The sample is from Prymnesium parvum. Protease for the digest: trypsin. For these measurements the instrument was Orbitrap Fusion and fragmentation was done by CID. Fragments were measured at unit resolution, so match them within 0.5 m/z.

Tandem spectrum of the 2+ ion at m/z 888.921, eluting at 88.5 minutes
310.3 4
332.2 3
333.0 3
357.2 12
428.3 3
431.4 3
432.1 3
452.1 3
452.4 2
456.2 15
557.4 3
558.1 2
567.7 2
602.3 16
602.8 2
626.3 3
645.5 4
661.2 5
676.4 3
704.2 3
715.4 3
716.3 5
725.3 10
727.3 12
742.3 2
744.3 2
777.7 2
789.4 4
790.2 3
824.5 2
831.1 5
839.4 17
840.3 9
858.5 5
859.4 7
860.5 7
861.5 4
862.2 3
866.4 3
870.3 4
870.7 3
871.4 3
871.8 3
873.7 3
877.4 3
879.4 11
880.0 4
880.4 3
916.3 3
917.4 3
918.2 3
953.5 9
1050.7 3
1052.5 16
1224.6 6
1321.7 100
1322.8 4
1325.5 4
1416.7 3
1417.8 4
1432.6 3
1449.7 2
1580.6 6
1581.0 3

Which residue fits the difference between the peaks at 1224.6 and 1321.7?
The peaks are 97.1 apart, matching proline (P) with residue mass 97.1.

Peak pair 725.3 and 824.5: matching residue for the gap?
Here the gap is 99.2, a match for valine (V) with its residue mass of 99.1.

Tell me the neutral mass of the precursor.
The m/z less the proton mass (1.00728), all multiplied by 2, is 1775.827 Da.

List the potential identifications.
VPMQPGDVLLC(+57.02)DNYR, almost certain

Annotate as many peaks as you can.
ion	m/z
b3-H2O	310.3
a4	428.3
b4	456.2
b7	725.3
y5	727.3
b8	824.5
y14²⁺	839.4
y6	840.3
prec-H2O²⁺	879.4
y7	953.5
y8	1052.5
y10	1224.6
y11	1321.7
y11 isotope	1322.8
b12	1325.5
y12-NH3	1432.6
y12	1449.7

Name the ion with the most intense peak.
The ion y11 accounts for m/z 1321.7: the last 11 residues (PGDVLLCDNYR), charge 1+.

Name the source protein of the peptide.
TauD/TfdA-like domain-containing protein (AB1Y20_019247, A0AB34JVA2), residues 371 to 385.

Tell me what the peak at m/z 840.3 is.
That's y6 at m/z 840.3, in other words the last 6 residues (LCDNYR), charge 1+.